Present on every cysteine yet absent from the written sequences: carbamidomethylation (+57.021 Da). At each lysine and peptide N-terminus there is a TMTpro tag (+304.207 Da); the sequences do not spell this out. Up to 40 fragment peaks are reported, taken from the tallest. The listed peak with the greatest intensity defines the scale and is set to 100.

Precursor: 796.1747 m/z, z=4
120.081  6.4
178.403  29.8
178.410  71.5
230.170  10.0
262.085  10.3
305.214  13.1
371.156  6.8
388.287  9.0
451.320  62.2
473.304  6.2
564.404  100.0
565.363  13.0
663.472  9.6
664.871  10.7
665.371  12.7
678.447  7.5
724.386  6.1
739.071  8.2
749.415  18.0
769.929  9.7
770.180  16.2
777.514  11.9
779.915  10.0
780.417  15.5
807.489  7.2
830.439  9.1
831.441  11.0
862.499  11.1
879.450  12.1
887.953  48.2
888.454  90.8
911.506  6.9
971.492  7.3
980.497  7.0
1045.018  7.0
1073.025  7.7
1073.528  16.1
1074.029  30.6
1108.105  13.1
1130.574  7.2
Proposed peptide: EKPSYDTETDPSEGLM[+15.9949]NVLK (90%)
Mods: oxidation on M16; Molecular formula: C120[13C]21H228N26[15N]6O47S; Precursor error: +0.5 ppm; Precursor neutral mass: 3180.670 Da
Labelled peaks:
mz,ion
451.320,y1+
564.404,y2+
663.472,y3+
777.514,y4+
664.871,b6++
779.915,b8++
830.439,b9++
887.953,b10++
1073.025,b14++
473.304,b3-H2O++
371.156,internal-PSEG
305.214,cleaved tag
665.371,b6++ M+1
780.417,b8++ M+1
888.454,b10++ M+1
1073.528,b14++ M+1
1074.029,b14++ M+2

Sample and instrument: Sample from Homo sapiens. Cleavage enzyme: trypsin. Tandem mass spectra were obtained on Orbitrap Fusion Lumos by means of HCD fragmentation.